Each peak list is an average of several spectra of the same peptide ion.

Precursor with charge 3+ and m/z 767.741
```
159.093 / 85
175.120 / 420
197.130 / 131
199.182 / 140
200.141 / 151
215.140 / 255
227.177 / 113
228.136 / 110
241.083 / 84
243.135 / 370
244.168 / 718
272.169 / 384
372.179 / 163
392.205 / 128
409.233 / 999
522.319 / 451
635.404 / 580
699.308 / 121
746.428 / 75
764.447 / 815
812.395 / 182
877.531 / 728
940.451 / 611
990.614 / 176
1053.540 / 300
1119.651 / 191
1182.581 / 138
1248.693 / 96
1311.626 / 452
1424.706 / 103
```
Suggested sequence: (ac)-TTN(deam)THTLQIEEILELLPHR (confidence 99%)
Modified residues: acetylation on the N-terminus and deamidation on N3; Monoisotopic mass: 2300.2012 Da; Cleavages seen: 12 of 18; Stretches of unproven order: T1-T6, P17-H18
Fragment assignments: 409.233 y(3) | 764.447 y(6) | 877.531 y(7) | 940.451 b(8) | 635.404 y(5) | 1311.626 b(11) | 522.319 y(4) | 175.120 y(1) | 243.135 int. IE | 1053.540 b(9) | 215.140 int. TL | 1119.651 y(9) | 812.395 b(7) | 990.614 y(8) | 372.179 int. IEE | 199.182 int. IL-CO | 1182.581 b(10) | 197.130 int. TL-H2O | 392.205 y(3)-NH3 | 699.308 b(6) | 227.177 int. IL | 1424.706 b(12) | 1248.693 y(10) | 746.428 y(6)-H2O

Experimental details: Species of origin: Escherichia coli. MS/MS fragmentation: HCD.